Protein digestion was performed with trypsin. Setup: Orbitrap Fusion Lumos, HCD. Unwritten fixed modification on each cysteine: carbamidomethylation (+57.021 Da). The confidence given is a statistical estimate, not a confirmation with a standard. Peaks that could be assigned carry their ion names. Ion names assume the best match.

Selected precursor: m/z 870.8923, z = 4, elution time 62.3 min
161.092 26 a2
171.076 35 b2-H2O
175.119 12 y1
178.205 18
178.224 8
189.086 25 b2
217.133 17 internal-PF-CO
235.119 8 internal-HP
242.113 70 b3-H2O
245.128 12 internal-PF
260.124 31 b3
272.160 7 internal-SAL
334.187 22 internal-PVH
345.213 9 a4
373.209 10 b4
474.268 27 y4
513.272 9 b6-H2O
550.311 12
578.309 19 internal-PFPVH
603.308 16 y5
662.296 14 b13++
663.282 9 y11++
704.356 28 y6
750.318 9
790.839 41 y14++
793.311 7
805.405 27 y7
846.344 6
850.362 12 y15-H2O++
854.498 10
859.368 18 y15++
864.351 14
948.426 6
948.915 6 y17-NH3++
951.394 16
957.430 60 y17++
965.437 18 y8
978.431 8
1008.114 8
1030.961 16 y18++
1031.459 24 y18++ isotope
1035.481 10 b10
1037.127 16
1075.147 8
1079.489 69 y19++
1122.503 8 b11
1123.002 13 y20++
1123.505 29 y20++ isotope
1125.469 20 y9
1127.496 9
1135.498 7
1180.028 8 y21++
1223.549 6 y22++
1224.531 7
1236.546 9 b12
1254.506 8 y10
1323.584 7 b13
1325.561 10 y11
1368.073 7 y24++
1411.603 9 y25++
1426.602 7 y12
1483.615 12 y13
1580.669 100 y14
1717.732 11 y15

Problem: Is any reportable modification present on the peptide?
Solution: No, none to report.

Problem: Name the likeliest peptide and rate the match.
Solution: TSALSAKSCESNSPFPVHPGTAECCTTEGLER
Posterior probability: 99%
Alternatives: none close